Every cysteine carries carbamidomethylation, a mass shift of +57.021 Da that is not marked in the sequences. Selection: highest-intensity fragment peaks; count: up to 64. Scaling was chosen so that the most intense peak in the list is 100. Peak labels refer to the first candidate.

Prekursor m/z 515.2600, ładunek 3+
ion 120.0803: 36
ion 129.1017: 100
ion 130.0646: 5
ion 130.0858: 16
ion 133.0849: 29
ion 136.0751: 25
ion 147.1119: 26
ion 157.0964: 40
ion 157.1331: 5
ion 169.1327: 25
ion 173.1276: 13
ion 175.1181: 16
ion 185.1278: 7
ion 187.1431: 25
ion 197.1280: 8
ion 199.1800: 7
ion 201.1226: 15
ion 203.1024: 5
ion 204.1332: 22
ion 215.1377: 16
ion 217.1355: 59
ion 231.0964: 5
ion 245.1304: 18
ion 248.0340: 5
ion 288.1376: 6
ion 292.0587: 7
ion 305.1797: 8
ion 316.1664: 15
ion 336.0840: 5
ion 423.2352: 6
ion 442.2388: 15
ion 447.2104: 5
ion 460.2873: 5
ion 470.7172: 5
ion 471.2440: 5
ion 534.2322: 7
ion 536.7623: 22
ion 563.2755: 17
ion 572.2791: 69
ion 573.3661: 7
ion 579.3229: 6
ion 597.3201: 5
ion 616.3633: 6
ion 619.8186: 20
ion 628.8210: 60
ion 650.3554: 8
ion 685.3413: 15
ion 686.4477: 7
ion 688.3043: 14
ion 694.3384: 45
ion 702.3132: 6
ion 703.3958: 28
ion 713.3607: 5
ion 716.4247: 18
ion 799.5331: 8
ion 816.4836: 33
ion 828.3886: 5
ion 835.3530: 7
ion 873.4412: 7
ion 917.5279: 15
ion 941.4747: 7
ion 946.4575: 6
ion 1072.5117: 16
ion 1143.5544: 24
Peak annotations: y(1) at 147.1119 | y(2) at 204.1332 | y(3) at 305.1797 | y(4) at 442.2388 | y(6) at 713.3607 | y(7) at 828.3886 | y(8) at 941.4747 | y(8)++ at 471.2440 | y(9) at 1072.5117 | y(9)++ at 536.7623 | y(10) at 1143.5544 | y(10)++ at 572.2791 | y(11)++ at 628.8210 | y(12)++ at 694.3384 | b(1) at 157.0964 | b(2) at 288.1376 | y(1)-NH3 at 130.0858 | y(10)-H2O++ at 563.2755 | y(11)-H2O++ at 619.8186 | y(12)-H2O++ at 685.3413 | a(1) at 129.1017 | internal IA-CO at 157.1331 | internal IA at 185.1278 | internal MI-CO at 217.1355 | internal MI at 245.1304 | internal MIA at 316.1664 | internal MIAM at 447.2104
Rank 1: (carb)-IMIAMLDRDHTGK - 0.99
Molecular formula: C64H110N20O20S2
Calculated monoisotopic mass: 1542.7647 Da
Mass error: -4.2 ppm
Bonds covered: 11 of 12
From protein: Grancalcin (GCA, P28676)
Position in protein: 96-108
Organism: Homo sapiens
Precursor neutral mass: 1542.758 Da
Residues the ladder does not order: R8-D9

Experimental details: Sample: Homo sapiens. Conditions of this sample: run type: fraction series; strain: HEK293; material: cells; dose: 1 mg peptide; fraction: 03. Peptides were produced with trypsin as the protease. The spectra were recorded with HCD fragmentation.